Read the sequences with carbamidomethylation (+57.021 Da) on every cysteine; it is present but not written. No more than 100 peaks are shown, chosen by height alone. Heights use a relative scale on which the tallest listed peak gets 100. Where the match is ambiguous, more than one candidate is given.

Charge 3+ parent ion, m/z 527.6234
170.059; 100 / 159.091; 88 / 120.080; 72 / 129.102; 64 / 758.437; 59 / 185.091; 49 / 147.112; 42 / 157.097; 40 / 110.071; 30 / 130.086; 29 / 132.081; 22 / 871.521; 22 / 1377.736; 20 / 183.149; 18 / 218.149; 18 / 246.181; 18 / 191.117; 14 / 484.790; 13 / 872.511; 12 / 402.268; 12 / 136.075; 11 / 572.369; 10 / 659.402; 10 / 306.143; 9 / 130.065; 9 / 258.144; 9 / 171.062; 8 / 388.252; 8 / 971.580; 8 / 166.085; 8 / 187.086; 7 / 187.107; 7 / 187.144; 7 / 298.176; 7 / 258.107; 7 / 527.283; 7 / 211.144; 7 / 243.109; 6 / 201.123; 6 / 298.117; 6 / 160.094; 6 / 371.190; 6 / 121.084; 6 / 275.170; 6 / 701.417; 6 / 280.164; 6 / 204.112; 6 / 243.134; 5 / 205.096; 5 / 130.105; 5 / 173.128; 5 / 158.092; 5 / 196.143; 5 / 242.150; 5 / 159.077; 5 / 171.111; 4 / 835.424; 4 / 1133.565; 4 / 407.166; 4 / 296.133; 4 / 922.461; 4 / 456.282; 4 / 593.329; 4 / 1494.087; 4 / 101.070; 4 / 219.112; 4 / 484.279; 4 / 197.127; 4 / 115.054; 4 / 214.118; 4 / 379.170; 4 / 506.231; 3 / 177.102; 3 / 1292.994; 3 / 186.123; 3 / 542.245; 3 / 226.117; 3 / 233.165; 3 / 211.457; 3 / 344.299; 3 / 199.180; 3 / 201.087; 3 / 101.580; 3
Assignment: WQGTHVNVSGIGVVK [confident, 99%]
Modifications: none | Error: +0.8 ppm | Intensity explained: 36% | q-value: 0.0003
Annotated peaks:
147.11 → y1 +K
246.18 → y2 +V
173.13 → y3^2 +V
402.27 → y4 +G
572.37 → y6 +GI
659.40 → y7 +S
872.51 → y9 +NV
971.58 → y10 +V
922.46 → b8
129.10 → y1-18
130.09 → y1-17
1377.74 → y14-17
298.12 → b2-17
258.14 → int(SGI)
296.13 → int(GTH)
101.07 → immonium Q
110.07 → immonium H
159.09 → immonium W
130.11 → y1-18 iso1
160.09 → immonium W iso1

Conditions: Enzyme used for proteolysis: trypsin. Tandem mass spectra were obtained on Q Exactive. Peaks come from MaxQuant's processed lists, in which most multiply charged fragments are given as 1+.